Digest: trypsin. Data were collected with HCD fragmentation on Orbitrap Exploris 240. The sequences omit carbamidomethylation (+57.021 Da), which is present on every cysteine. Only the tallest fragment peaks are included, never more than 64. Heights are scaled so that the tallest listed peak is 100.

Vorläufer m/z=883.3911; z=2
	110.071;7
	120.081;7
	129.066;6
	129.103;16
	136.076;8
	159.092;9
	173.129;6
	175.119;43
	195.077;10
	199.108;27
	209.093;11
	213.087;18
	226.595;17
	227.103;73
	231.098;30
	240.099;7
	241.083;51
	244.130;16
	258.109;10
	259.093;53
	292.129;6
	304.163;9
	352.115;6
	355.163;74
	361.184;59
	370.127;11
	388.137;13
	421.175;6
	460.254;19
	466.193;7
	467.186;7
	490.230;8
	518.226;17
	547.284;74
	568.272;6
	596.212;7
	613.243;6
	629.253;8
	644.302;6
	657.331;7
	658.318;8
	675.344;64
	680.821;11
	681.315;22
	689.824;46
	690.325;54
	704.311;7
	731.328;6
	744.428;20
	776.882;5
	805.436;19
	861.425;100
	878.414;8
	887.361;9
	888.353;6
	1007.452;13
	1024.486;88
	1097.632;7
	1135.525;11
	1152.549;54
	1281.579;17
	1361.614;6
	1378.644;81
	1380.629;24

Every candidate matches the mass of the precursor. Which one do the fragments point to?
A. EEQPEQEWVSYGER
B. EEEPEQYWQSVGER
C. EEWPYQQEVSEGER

The answer is B. The number of matched b and y ions is 6 for A, 14 for B and 5 for C.

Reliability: secure, 99%
Peaks accounted for: y1 at 175.119, y2 at 304.163, y3 at 361.184, y4 at 460.254, y5 at 547.284, y6 at 675.344, y7 at 861.425, y8 at 1024.486, y9 at 1152.549, y10 at 1281.579, y11 at 1378.644, y11 2+ at 689.824, b2 at 259.093, b3 at 388.137, y6-H2O at 657.331, y6-NH3 at 658.318, y8-NH3 at 1007.452, y9-NH3 at 1135.525, y11-NH3 at 1361.614, y11-H2O 2+ at 680.821, y11-NH3 2+ at 681.315, b2-H2O at 241.083, b3-H2O at 370.127, a2 at 231.098, int. EP-CO at 199.108, int. EP-H2O at 209.093, int. EP at 227.103, int. EQ-H2O at 240.099, int. SVG at 244.130, int. EQ at 258.109, int. QY at 292.129, int. PEQ at 355.163, int. EQY at 421.175, int. PEQY at 518.226, int. PEQYW at 704.311, imm(Y) at 136.076, imm(W) at 159.092, y11 2+ isotope at 690.325